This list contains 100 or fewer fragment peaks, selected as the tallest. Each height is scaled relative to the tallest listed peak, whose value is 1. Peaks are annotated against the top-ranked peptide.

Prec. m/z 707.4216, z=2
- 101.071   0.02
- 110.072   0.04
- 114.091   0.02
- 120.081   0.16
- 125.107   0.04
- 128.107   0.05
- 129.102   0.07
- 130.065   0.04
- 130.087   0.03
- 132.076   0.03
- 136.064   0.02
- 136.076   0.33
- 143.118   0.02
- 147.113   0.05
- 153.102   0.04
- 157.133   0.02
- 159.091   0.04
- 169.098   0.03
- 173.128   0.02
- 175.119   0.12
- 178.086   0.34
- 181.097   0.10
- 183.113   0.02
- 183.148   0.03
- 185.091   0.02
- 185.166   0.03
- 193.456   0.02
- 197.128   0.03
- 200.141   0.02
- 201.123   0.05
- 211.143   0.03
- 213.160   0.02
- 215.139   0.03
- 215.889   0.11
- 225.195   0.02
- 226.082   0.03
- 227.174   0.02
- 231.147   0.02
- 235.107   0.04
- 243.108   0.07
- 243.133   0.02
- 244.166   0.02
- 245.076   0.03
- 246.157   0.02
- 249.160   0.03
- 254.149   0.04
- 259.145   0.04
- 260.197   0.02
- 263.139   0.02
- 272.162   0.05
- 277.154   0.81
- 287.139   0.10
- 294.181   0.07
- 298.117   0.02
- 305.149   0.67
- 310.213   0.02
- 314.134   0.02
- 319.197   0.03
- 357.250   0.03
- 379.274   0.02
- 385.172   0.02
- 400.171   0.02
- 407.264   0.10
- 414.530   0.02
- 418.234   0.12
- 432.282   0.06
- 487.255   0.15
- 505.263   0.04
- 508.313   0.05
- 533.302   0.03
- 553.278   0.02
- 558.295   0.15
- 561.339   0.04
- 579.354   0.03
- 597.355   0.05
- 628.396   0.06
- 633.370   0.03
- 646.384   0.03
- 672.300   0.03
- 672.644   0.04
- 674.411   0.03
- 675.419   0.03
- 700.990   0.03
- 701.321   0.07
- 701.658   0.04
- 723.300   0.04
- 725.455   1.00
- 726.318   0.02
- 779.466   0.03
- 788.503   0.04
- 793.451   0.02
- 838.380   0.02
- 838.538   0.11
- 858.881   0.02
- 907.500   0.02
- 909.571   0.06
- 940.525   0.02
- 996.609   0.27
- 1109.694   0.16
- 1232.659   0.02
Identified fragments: 725.455 = y7; 277.154 = a2; 305.149 = b2; 178.086 = a1; 136.076 = imm(Y); 996.609 = y10; 1109.694 = y11; 558.295 = b5-18; 487.255 = b4-18; 418.234 = b3; 838.538 = y8; 287.139 = b2-18; 407.264 = internal IPPV; 294.181 = internal PPV; 129.102 = y1-18; 909.571 = y9; 432.282 = y4; 628.396 = y6; 147.113 = y1; 272.162 = internal ISA; 508.313 = internal PPVLT; 201.123 = y2-17; 254.149 = internal ISA-18; 505.263 = b4; 130.087 = y1-17; 185.166 = internal VI-28; 215.139 = internal LT; 211.143 = internal IP; 319.197 = y3; 183.148 = internal IP-28; 197.128 = internal PV; 213.160 = internal VI; 310.213 = internal PVL
Candidate: (ac)-YVISAIPPVLTAK (probable)
PTMs: acetylation on the N-terminus
Formula: C68H112N14O18
Calculated mass: 1412.8279 Da
Intensity explained: 69%
Cleavages seen: 9 of 12
Source protein: Amine oxidase [flavin-containing] A (Maoa, Q64133)
Position in protein: 268-280
Observed mass: 1412.829 Da

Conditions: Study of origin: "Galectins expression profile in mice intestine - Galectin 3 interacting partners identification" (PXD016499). Sample organism: Mus musculus. Sample conditions: strain: C57BL/6; material: jejunum enterocytes. The proteins had been digested by trypsin. Precursor fragmentation: HCD.